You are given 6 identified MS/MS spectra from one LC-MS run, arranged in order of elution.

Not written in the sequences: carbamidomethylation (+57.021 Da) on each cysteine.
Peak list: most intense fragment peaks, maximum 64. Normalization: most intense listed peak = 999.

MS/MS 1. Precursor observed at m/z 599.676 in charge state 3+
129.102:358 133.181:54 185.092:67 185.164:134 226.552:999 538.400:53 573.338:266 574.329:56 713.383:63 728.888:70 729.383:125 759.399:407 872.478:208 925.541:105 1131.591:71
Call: LVKPDLSTALGEPNSKK
ID confidence: fairly confident, 90%
Mods: none
Protein match: ABC transporter substrate-binding protein (CBS1_05495, A0ABX5QRX1)
Taxon: Fervidobacterium changbaicum
Interpreted peaks: 573.338 = y5 | 759.399 = y7 | 872.478 = y8 | 1131.591 = y11 | 728.888 = y14^2 | 925.541 = b9 | 129.102 = y1-H2O | 185.164 = a2

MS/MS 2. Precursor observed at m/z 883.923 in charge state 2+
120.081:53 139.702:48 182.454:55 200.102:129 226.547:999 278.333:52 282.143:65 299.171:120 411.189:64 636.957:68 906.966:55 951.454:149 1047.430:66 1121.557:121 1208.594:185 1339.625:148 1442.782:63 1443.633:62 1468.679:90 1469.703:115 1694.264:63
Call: QAVEMSGLTFNGIEDR
ID confidence: fairly confident, 90%
Mods: none
Interpreted peaks: 951.454 = y8 | 1121.557 = y10 | 1208.594 = y11 | 1339.625 = y12 | 1468.679 = y13 | 200.102 = b2 | 299.171 = b3 | 282.143 = b3-NH3 | 411.189 = b4-NH3 | 120.081 = imm F

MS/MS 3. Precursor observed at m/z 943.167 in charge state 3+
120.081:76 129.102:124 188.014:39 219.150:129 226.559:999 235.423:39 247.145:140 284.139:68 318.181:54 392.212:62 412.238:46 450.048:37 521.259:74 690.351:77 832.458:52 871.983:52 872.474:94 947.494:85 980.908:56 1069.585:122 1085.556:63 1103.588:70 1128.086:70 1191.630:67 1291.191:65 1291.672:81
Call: VFAEKDPANLPWKDLGVDVVIESTGK
ID confidence: fairly confident, 90%
Mods: none
Interpreted peaks: 392.212 = y4 | 521.259 = y5 | 947.494 = y9 | 1103.588 = y11 | 871.983 = y16^2 | 1069.585 = y20^2 | 1291.191 = y24^2 | 247.145 = b2 | 318.181 = b3 | 690.351 = b6 | 1085.556 = b10 | 129.102 = y1-H2O | 219.150 = a2 | 412.238 = PWK internal | 120.081 = imm F

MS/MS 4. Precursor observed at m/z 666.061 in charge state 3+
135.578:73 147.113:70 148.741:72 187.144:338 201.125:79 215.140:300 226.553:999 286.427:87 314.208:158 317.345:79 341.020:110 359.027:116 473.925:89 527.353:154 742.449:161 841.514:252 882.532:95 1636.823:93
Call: TLVLTVAENTIVSQPVALK
ID confidence: fairly confident, 90%
Mods: none
Interpreted peaks: 147.113 = y1 | 527.353 = y5 | 742.449 = y7 | 841.514 = y8 | 215.140 = b2 | 314.208 = b3 | 882.532 = y17-H2O^2 | 187.144 = a2 | 201.125 = TV internal

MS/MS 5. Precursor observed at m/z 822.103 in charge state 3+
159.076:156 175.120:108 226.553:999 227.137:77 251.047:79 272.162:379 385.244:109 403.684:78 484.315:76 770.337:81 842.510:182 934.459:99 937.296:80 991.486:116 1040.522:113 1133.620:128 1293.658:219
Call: SALIVIGTDMGLCGSFPTEIVKR
ID confidence: fairly confident, 90%
Mods: only the fixed ones
Interpreted peaks: 175.120 = y1 | 842.510 = y7 | 1133.620 = y10 | 1293.658 = y11 | 934.459 = y17^2 | 1040.522 = y19^2 | 159.076 = b2 | 272.162 = b3 | 385.244 = b4 | 484.315 = b5

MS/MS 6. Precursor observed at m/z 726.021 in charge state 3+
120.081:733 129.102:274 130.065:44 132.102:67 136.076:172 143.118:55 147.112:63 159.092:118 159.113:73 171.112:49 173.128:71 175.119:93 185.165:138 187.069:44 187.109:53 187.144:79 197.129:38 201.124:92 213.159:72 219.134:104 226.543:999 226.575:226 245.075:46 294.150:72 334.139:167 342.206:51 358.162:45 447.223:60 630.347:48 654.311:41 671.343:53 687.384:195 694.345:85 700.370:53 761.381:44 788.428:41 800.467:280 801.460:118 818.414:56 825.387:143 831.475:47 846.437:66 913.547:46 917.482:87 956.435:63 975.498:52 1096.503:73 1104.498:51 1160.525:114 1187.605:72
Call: EKDGGIVFAVGFMMTDALM[+15.9949]K
ID confidence: fairly confident, 90%
Mods: oxidation on M19
Protein match: BMP family ABC transporter substrate-binding protein (CBS1_08005, A0ABX5QT34)
Taxon: Fervidobacterium changbaicum
Interpreted peaks: 147.112 = y1 | 294.150 = y2 | 694.345 = y6 | 825.387 = y7 | 956.435 = y8 | 1160.525 = y10 | 846.437 = b8 | 917.482 = b9 | 129.102 = y1-H2O | 630.347 = y6-CH4SO | 120.081 = imm F

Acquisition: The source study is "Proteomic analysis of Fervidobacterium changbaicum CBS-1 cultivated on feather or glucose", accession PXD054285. The material is from Fervidobacterium changbaicum. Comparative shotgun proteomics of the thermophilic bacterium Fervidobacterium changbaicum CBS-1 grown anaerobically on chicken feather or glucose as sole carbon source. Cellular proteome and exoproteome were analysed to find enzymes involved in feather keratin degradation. Protease: trypsin. Spectrometer: Orbitrap Exploris 480.